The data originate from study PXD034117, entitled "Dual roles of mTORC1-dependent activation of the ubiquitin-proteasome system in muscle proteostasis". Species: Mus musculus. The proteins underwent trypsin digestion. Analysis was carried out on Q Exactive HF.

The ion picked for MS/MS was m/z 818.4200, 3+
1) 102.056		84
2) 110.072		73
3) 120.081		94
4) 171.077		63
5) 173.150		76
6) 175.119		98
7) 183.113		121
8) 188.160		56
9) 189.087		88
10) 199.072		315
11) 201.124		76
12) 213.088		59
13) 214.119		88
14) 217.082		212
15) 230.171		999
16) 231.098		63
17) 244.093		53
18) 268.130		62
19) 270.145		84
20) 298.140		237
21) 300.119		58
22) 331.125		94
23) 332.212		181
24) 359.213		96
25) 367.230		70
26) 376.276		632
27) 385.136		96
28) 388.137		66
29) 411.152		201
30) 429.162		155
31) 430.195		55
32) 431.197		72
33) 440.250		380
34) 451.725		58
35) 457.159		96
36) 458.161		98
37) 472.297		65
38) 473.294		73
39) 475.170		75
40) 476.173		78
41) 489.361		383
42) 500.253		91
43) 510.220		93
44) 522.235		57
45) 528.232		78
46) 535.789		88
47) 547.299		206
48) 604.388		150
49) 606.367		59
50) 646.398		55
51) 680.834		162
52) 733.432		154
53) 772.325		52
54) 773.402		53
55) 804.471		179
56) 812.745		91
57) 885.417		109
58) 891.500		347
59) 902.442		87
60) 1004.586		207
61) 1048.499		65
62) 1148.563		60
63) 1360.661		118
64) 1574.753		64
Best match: [TMT6plex]-EREEEPVFDVDSEMRK[TMT6plex] (very high, 99%)
Modifications: a TMT 6/10/11-plex tag on the N-terminus and a TMT 6/10/11-plex tag on K16; Molecular formula: C99[13C]8H171N25[15N]2O36S; Precursor error: +2.9 ppm; Matched intensity: 42%; Cleavages seen: 8 of 15; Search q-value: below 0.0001; Protein: Titin (Ttn, A2ASS6); Protein positions: 27968-27983; Order not fixed by the main ion series: R2-E4, V7-D9, V10-D11, S12-E13, M14-R15
Interpreted peaks:
1) 102.056		84 = Imm-E
2) 110.072		73 = unknown
3) 120.081		94 = Imm-F
4) 171.077		63 = unknown
5) 173.150		76 = unknown
6) 175.119		98 = unknown
7) 183.113		121 = unknown
8) 188.160		56 = unknown
9) 189.087		88 = unknown
10) 199.072		315 = unknown
11) 201.124		76 = unknown
12) 213.088		59 = unknown
13) 214.119		88 = unknown
14) 217.082		212 = unknown
15) 230.171		999 = tag ion
16) 231.098		63 = unknown
17) 244.093		53 = unknown
18) 268.130		62 = unknown
19) 270.145		84 = unknown
20) 298.140		237 = unknown
21) 300.119		58 = unknown
22) 331.125		94 = unknown
23) 332.212		181 = y3(2+)
24) 359.213		96 = b1
25) 367.230		70 = unknown
26) 376.276		632 = y1
27) 385.136		96 = unknown
28) 388.137		66 = internal EEE
29) 411.152		201 = unknown
30) 429.162		155 = unknown
31) 430.195		55 = unknown
32) 431.197		72 = unknown
33) 440.250		380 = y5(2+)
34) 451.725		58 = b5(2+)
35) 457.159		96 = unknown
36) 458.161		98 = unknown
37) 472.297		65 = unknown
38) 473.294		73 = unknown
39) 475.170		75 = unknown
40) 476.173		78 = unknown
41) 489.361		383 = unknown
42) 500.253		91 = b6(2+)
43) 510.220		93 = unknown
44) 522.235		57 = unknown
45) 528.232		78 = unknown
46) 535.789		88 = unknown
47) 547.299		206 = y7(2+)
48) 604.388		150 = unknown
49) 606.367		59 = unknown
50) 646.398		55 = y3-NH3
51) 680.834		162 = b9(2+)
52) 733.432		154 = unknown
53) 772.325		52 = unknown
54) 773.402		53 = b4
55) 804.471		179 = unknown
56) 812.745		91 = prec-NH3(3+)
57) 885.417		109 = b5-NH3
58) 891.500		347 = unknown
59) 902.442		87 = b5
60) 1004.586		207 = unknown
61) 1048.499		65 = unknown
62) 1148.563		60 = unknown
63) 1360.661		118 = b9
64) 1574.753		64 = b11